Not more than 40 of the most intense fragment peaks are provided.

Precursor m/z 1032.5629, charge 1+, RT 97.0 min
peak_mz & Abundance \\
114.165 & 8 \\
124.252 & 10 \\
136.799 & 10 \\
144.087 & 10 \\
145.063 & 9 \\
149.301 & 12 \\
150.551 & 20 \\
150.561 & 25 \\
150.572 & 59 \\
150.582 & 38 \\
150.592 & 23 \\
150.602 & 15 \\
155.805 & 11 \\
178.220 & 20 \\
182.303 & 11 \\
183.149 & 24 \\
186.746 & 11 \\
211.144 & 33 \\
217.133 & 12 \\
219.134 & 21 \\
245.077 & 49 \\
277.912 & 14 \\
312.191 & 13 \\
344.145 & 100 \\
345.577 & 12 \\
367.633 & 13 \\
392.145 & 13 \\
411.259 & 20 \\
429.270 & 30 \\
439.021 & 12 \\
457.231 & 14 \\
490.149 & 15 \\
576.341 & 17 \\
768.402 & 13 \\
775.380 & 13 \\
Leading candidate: DEVIFPLTV (confidence 99%)
Formula: C49H77N9O15
Explained intensity: 36%
Backbone bonds with an ion: 5 of 8
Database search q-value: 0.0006
Source protein: Trafficking protein particle complex subunit 14 (TRAPPC14, Q8WVR3)
Species: Homo sapiens
Stretches of unproven order: D1-E2, P6-L7, T8-V9
Peak labels:
y2: 219.134
b2: 245.077
PLT internal: 312.191
b3: 344.145
y4-H2O: 411.259
y4: 429.270
b4: 457.231
y5: 576.341

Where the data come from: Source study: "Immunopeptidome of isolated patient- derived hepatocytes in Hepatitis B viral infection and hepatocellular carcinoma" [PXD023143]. Material from Homo sapiens was analysed. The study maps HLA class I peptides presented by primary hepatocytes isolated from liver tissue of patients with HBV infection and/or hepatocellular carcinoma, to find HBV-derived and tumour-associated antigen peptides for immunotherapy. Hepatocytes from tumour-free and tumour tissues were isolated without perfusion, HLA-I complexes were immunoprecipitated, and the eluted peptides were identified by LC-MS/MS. Experimental condition: extract: HLA-I bound peptides (immunoprecipitation). Sample preparation did not include digestion with a protease. MS/MS on Orbitrap Fusion Lumos, fragmentation by HCD.